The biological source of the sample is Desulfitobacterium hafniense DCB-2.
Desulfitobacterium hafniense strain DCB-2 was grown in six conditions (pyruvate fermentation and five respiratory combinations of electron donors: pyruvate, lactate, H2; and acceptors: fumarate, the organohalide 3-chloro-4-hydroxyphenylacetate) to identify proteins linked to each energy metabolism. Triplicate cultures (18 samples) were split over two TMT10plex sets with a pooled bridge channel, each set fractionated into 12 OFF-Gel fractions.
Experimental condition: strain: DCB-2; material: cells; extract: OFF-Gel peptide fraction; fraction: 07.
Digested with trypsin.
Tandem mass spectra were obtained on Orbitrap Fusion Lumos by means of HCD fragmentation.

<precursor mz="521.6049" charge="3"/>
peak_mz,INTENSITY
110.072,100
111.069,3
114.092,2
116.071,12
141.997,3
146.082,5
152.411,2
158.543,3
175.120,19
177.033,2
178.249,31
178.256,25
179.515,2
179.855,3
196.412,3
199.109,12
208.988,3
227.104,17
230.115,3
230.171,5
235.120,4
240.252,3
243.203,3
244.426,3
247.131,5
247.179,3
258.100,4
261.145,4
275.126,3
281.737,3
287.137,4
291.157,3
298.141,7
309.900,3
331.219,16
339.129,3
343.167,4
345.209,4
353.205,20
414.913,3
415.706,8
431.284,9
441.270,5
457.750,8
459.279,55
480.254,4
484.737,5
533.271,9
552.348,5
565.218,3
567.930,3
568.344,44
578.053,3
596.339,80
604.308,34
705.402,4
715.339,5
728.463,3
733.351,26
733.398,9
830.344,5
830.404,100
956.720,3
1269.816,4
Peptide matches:
1. [+229.1629]-TQHHPEATQER	0.99
Calculated mass: 1561.7800 Da
Error: +8.2 ppm
Share of listed intensity explained: 74%
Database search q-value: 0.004
From protein: S-adenosylmethionine synthase (metK, B8FSB9)
Position in protein: 199-209
Protein's organism: Desulfitobacterium hafniense
Order taken from the database: T8-E10
Peak labels:
m/z 110.07: Imm-H
m/z 175.12: y(1)
m/z 199.11: internal PE-CO
m/z 227.10: internal PE
m/z 230.12: internal TQ
m/z 230.17: cleaved tag
m/z 235.12: internal HP
m/z 247.13: internal HH-CO
m/z 275.13: internal HH
m/z 287.14: y(2)-NH3
m/z 298.14: internal PEA
m/z 331.22: b(1)
m/z 415.71: y(7) 2+
m/z 431.28: a(2)
m/z 441.27: b(2)-H2O
m/z 459.28: b(2)
m/z 480.25: b(6) 2+
m/z 533.27: y(4)
m/z 568.34: a(3)
m/z 596.34: b(3)
m/z 604.31: y(5)
m/z 705.40: a(4)
m/z 715.34: y(6)-H2O
m/z 733.35: y(6)
m/z 733.40: b(4)
m/z 830.40: y(7)